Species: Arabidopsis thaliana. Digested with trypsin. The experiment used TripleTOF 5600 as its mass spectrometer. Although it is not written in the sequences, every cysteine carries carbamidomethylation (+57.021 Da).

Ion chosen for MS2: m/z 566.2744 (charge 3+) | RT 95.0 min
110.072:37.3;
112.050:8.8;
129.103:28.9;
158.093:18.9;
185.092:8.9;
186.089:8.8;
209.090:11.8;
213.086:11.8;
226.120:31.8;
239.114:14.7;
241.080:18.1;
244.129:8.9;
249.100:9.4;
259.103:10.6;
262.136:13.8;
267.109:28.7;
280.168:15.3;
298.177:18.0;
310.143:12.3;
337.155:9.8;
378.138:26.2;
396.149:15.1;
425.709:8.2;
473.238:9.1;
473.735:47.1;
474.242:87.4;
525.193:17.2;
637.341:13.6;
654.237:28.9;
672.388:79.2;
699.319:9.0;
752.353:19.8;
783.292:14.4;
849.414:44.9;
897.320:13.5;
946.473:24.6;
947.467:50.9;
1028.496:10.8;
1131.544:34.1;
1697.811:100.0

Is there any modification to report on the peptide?
No, there is none to report.

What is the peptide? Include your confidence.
{"HEEEEENKPSLLDK": "99%"}

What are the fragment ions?
| m/z | ion |
|---|---|
| 110.072 | immonium H |
| 129.103 | y1-H2O |
| 239.114 | a2 |
| 244.129 | y2-H2O |
| 249.100 | b2-H2O |
| 262.136 | y2 |
| 267.109 | b2 |
| 298.177 | PSL internal |
| 378.138 | b3-H2O |
| 396.149 | b3 |
| 525.193 | b4 |
| 654.237 | b5 |
| 672.388 | y6 |
| 783.292 | b6 |
| 897.320 | b7 |

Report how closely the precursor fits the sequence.
Theoretical m/z 566.2723; mass error +3.7 ppm.

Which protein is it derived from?
Dehydrin ERD10 (ERD10, P42759), residues 87 to 100 (other genes whose proteins hold it: 2).

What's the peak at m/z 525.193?
Peak m/z 525.193 -> b4: the first 4 residues (HEEE), charge 1+.

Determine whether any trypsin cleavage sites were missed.
Missed sites: 0.